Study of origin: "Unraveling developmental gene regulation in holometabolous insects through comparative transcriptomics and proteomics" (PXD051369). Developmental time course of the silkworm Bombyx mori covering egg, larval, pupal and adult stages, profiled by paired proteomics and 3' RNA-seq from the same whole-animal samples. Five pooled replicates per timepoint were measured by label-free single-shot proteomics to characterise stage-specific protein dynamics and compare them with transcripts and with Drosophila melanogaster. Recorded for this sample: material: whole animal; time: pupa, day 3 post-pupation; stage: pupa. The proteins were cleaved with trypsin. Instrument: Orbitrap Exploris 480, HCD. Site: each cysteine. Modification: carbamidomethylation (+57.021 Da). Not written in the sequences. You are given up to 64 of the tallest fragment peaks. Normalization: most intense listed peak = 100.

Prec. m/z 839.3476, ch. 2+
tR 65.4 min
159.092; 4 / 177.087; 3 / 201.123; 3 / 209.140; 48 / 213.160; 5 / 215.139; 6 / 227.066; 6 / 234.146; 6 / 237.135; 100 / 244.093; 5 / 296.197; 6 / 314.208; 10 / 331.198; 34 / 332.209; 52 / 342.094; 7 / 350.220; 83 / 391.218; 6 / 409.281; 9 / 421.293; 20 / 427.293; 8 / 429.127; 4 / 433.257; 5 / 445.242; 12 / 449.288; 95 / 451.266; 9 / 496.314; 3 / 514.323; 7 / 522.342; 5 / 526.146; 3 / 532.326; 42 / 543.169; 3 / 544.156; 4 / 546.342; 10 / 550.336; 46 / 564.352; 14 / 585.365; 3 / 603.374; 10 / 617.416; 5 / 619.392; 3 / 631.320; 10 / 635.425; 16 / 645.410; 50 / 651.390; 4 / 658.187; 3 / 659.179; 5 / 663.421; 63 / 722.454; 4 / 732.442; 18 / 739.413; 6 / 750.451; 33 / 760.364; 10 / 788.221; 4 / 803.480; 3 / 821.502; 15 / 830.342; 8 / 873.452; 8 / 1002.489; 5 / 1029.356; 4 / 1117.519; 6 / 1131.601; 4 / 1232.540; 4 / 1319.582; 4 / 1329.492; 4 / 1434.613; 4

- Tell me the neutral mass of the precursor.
  Applying (m/z − 1.00728) × 2 yields 1676.681 Da.

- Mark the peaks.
  234.146 is y2, 331.198 is y3, 445.242 is y4, 631.320 is y5, 760.364 is y6, 873.452 is y7, 1002.489 is y8, 1117.519 is y9, 1232.540 is y10, 1319.582 is y11, 1434.613 is y12, 244.093 is b2, 227.066 is b2-NH3, 342.094 is b3-NH3, 429.127 is b4-NH3, 543.169 is b5-H2O, 544.156 is b5-NH3, 659.179 is b6-NH3, 788.221 is b7-NH3, 1329.492 is b11-H2O, 830.342 is parent-H2O^2, 159.092 is imm(W)

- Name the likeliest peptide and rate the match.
  #1 QDDSDDELEWNPSK - 0.99

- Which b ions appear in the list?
  b2.

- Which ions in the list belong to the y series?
  y2, y3, y4, y5, y6, y7, y8, y9, y10, y11 and y12.